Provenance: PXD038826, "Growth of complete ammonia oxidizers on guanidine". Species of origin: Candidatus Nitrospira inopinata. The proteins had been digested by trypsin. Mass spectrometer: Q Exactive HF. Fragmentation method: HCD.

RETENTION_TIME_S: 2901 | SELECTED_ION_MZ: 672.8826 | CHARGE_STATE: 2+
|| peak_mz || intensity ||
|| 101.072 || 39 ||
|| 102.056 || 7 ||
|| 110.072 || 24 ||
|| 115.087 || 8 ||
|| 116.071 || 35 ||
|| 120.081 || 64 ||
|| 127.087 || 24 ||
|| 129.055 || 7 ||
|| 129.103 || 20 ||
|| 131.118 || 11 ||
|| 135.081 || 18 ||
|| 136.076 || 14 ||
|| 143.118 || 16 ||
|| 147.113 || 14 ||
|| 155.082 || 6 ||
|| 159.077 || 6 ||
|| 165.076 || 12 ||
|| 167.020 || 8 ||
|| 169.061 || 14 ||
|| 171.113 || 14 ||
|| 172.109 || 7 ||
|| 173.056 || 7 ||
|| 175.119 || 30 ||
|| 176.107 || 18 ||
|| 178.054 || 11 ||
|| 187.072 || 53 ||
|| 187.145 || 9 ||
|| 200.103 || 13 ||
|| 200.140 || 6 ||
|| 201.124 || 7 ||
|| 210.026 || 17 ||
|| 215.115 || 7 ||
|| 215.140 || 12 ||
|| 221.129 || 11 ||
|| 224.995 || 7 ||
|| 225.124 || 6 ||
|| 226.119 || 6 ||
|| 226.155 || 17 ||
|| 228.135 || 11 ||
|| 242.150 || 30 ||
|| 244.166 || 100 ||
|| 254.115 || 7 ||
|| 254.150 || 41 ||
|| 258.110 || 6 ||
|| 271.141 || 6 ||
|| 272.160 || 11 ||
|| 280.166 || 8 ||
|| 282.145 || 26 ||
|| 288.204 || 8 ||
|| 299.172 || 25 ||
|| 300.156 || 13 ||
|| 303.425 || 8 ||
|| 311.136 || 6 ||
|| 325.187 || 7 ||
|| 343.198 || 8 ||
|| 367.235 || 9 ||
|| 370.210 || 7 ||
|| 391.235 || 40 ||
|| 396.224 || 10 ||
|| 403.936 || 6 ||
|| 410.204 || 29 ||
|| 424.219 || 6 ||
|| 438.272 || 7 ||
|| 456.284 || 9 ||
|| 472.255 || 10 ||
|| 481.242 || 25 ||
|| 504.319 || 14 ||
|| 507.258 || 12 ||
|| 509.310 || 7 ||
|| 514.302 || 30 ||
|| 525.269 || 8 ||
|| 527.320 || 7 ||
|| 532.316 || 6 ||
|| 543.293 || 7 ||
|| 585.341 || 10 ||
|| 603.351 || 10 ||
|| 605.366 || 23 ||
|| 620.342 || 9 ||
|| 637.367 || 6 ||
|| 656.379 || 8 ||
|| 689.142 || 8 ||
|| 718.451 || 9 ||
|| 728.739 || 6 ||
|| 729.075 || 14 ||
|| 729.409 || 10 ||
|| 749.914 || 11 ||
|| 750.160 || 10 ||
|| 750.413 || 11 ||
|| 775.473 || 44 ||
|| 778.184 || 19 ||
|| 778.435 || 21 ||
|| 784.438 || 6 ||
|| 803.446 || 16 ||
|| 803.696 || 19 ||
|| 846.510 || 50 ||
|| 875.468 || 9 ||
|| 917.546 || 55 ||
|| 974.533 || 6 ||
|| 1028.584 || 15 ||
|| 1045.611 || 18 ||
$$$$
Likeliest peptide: EGIQAAGLTLFPK
Certainty: 99%
Could also be: none close
Mods: none | Calculated monoisotopic mass: 1343.7449 Da | Error: +4.3 ppm | Matched intensity: 55% | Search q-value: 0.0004 | From protein: Soluble hydrogenase, small subunit (NITINOP_2642, A0A0S4KWQ8) | Neutral mass: 1343.751 Da | Stretches of unproven order: E1-G2
Peak identities:
ion	m/z
y2	244.166
imm(F)	120.081
y9	917.546
b2	187.072
y8	846.510
y7	775.473
y3	391.235
imm(Q)	101.072
y10-H2O^2	514.302
int(IQ)	242.150
b4-H2O	410.204
b3-H2O	282.145
int(GIQ)	299.172
b5-H2O	481.242
y5	605.366
y1-H2O	129.103
y10	1045.611
y2-H2O	226.155
int(GI-CO)	143.118
y10-NH3	1028.584
int(GI)	171.113
y4	504.319
y1	147.113
b2-H2O	169.061
b3	300.156
int(QA)	200.103
int(LT)	215.140
a3	272.160
int(LT-CO)	187.145
y6	718.451
int(AGLT)	343.198
int(GIQA)	370.210
a1	102.056
int(QA-CO)	172.109
int(QAA)	271.141
a2	159.077